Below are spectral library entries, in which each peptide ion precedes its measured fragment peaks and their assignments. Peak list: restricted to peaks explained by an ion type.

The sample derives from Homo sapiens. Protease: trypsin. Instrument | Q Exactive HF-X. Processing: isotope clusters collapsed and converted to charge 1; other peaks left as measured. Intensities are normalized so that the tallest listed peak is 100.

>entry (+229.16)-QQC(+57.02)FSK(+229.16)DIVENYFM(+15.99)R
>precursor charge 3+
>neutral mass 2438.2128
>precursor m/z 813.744
质荷比  相对强度  归属
112.087  7  imm R-17
120.081  24  imm F
136.076  22  imm Y
158.093  9  y1-17
175.119  44  y1
230.171  95  intact tag
258.157  6  y2-64
330.235  18  a1
358.230  33  b1
405.226  6  y3-64
486.288  15  b2
568.289  6  y4-64
646.320  10  b3
682.333  19  y5-64
811.376  11  y6-64
910.446  17  y7-64
1023.530  37  y8-64
1138.555  10  y9-64
1237.684  10  b6
1335.679  5  b7-17
1352.707  100  b7
1465.792  30  b8
1536.867  6  a9
1564.860  29  b9
1665.908  6  a10
1693.903  32  b10
1779.953  9  a11
1790.925  8  b11-17
1807.947  51  b11
1889.948  9  y13-64
1943.016  19  a12
1971.011  16  b12
2018.007  15  y14-64
2064.991  6  y14-17
Probability correct: 0.99

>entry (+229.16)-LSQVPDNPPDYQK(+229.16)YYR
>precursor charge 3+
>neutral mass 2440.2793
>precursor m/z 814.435
质荷比  相对强度  归属
101.071  7  imm Q
112.087  5  imm R-17
136.076  10  imm Y
158.093  5  y1-17
175.119  40  y1
213.088  20  int. PD
216.099  20  int. SQ
230.171  99  intact tag
310.142  9  int. PPD
315.260  23  a1
327.131  27  int. PDN
338.183  5  y2
343.255  33  b1
430.287  25  b2
501.247  5  y3
530.352  16  a3
540.336  14  b3-18
558.346  100  b3
629.420  26  a4
657.415  79  b4
861.467  6  int. PDYQK(+229.16)
869.496  38  b6
983.539  23  b7
986.564  5  y5
1132.606  6  y6-17
1149.629  90  y6
1247.631  5  y7-17
1264.655  11  y7
1344.682  9  y8-17
1361.709  46  y8
1441.738  20  y9-17
1458.762  91  y9
1555.780  13  y10-17
1572.806  43  y10
1784.885  34  y12
2441.293  59  prec
Probability correct: 0.99

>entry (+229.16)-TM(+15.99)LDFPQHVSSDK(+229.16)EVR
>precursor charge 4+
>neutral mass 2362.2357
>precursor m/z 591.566
质荷比  相对强度  归属
110.072  79  imm H
112.087  6  imm R-17
120.081  74  imm F
158.093  8  y1-17
175.119  39  y1
230.171  61  intact tag
274.188  51  y2
331.219  14  b1
363.179  6  int. PQH
414.256  10  b2-64
478.255  24  b2
527.341  9  b3-64
642.368  72  b4-64
706.366  58  b4
760.490  32  y4
789.437  23  b5-64
853.435  22  b5
962.548  6  y6
1014.550  13  b7-64
1049.582  71  y7
1078.543  5  b7
1148.651  78  y8
1285.715  100  y9
1396.746  37  y10-17
1510.821  39  y11
Probability correct: 0.99

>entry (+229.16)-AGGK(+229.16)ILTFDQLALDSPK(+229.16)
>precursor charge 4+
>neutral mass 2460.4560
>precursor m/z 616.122
质荷比  相对强度  归属
101.071  6  imm Q
120.081  22  imm F
157.134  6  int. LA-28
185.129  4  int. LA
229.119  3  int. LD
230.171  28  intact tag
237.169  11  y2(2+)
244.094  3  int. DQ
263.104  4  int. FD
364.151  3  int. TFD
376.277  29  y1
473.330  48  y2
541.359  9  b7-18(2+)
560.362  28  y3
657.379  6  y4-18
675.390  17  y4
772.510  11  b4
788.475  9  y5
857.599  7  a5
859.511  4  y6
885.595  27  b5
970.684  5  a6
998.679  40  b6
1071.731  3  a7
1099.727  41  b7
1218.801  7  a8
1228.785  4  b8-18
1246.796  14  b8
1343.814  4  b9-18
1361.823  100  b9
1461.887  21  a10
1489.883  74  b10
1602.967  14  b11
1674.009  6  b12
Probability correct: 0.99

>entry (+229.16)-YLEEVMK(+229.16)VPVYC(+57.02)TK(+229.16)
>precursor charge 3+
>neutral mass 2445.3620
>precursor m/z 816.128
质荷比  相对强度  归属
102.055  3  imm E
136.076  10  imm Y
230.171  100  intact tag
365.240  8  a1
376.277  18  y1
393.235  15  b1
477.324  11  y2
506.319  8  b2
635.363  9  b3
637.356  11  y3
764.406  16  b4
800.420  16  y4
863.475  11  b5
994.516  4  b6
995.518  4  b6 isotope
996.542  48  y6
1095.613  7  y7
1323.781  15  a7
1351.775  53  b7
1422.848  15  a8
1450.844  27  b8
1583.910  4  y9
1646.964  5  b10
2446.377  33  prec
Probability correct: 0.99